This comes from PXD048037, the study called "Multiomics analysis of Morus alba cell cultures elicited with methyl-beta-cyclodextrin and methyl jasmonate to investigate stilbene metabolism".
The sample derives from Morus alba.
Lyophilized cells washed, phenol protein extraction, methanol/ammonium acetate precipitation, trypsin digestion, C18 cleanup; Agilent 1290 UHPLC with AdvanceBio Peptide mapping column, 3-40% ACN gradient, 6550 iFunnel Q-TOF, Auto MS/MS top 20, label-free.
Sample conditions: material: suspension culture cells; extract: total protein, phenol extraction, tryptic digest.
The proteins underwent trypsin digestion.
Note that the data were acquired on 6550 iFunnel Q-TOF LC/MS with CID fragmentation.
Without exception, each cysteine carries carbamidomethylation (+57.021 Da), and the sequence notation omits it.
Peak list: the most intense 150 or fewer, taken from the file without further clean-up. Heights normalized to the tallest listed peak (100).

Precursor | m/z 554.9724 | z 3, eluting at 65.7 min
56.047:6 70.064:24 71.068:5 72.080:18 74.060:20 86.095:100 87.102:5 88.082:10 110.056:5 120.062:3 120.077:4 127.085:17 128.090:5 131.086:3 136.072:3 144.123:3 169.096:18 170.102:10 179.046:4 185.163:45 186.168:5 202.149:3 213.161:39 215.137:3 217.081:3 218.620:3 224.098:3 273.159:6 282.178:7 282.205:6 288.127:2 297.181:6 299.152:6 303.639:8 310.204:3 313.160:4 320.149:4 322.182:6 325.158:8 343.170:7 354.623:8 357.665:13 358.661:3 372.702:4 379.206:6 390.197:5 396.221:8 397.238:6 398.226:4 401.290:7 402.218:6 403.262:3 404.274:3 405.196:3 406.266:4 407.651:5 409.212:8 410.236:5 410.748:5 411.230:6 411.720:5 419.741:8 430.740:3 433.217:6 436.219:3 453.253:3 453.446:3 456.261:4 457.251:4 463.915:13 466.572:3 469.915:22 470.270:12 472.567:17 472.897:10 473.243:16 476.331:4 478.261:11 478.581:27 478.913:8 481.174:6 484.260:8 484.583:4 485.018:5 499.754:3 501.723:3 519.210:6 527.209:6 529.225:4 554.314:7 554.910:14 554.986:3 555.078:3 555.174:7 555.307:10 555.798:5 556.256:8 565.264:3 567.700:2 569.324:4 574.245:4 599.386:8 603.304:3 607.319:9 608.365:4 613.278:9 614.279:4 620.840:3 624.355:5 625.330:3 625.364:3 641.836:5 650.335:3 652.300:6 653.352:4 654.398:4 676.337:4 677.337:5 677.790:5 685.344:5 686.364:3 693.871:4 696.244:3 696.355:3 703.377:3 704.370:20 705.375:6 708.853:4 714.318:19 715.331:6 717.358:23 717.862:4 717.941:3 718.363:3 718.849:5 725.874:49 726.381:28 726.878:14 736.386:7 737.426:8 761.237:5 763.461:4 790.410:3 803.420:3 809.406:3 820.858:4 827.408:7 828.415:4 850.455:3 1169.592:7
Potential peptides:
* VLPALNGK[Carbamyl]LTGM[Oxidation]SFR (moderate, 75%)
Observed mass: 1661.895 Da
Ion assignments: {"70.06": "imm P", "71.07": "imm P iso1", "72.08": "imm V", "74.06": "imm T", "86.10": "imm L/I", "169.10": "int. PA", "185.16": "a2", "186.17": "a2 iso1", "213.16": "b2", "215.14": "int. LT", "282.18": "int. LPA", "322.18": "y2", "343.17": "int. NGK[Carbamyl]", "357.67": "y6²⁺", "396.22": "int. PALN", "405.20": "y7-H2O²⁺", "409.21": "y3", "410.24": "b8-NH3²⁺", "476.33": "b5-H2O", "499.75": "y8²⁺", "608.37": "b6", "613.28": "y5", "614.28": "y5 iso1", "641.84": "y11²⁺", "677.34": "y12²⁺", "714.32": "y6", "717.36": "y13-NH3²⁺", "717.86": "y13-NH3²⁺ iso1", "718.36": "y13-NH3²⁺ iso2", "725.87": "y13²⁺", "726.38": "y13²⁺ iso1", "726.88": "y13²⁺ iso2", "736.39": "b14-NH3²⁺", "809.41": "y7-H2O", "827.41": "y7", "828.42": "y7 iso1", "1169.59": "y10"}